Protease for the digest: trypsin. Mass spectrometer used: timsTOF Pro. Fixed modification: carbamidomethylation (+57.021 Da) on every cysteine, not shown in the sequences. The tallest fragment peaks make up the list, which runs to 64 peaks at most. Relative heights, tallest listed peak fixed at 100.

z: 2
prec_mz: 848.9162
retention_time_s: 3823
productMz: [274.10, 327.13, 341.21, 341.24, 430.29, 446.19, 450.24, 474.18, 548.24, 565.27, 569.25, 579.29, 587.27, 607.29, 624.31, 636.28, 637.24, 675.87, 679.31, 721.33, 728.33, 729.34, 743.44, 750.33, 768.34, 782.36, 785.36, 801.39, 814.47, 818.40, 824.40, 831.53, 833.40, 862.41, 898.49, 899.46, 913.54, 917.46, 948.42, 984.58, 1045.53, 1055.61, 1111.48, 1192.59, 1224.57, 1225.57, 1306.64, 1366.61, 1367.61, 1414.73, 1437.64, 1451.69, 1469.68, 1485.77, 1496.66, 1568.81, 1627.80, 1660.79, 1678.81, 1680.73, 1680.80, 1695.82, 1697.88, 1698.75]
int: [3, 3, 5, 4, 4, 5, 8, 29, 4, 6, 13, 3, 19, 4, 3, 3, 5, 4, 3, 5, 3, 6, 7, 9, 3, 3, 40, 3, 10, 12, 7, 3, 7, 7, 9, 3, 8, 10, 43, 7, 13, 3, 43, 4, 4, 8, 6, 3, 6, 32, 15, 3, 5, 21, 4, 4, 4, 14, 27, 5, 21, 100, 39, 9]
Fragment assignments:
ion	m/z
y7	818.40
b7-NH3	862.41
y8-H2O	899.46
y8	917.46
y9	1045.53
y10	1192.59
y11	1306.64
Likeliest peptide: YINNFQVVDNLSDR (good)
Modifications: none | Elemental formula: C74H113N21O25 | Error: -2.2 ppm | Explained intensity: 8% | Backbone bonds with an ion: 5 of 13 | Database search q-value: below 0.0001 | Observed mass: 1695.818 Da | Residues the ladder does not order: Y1-N3, V8-R14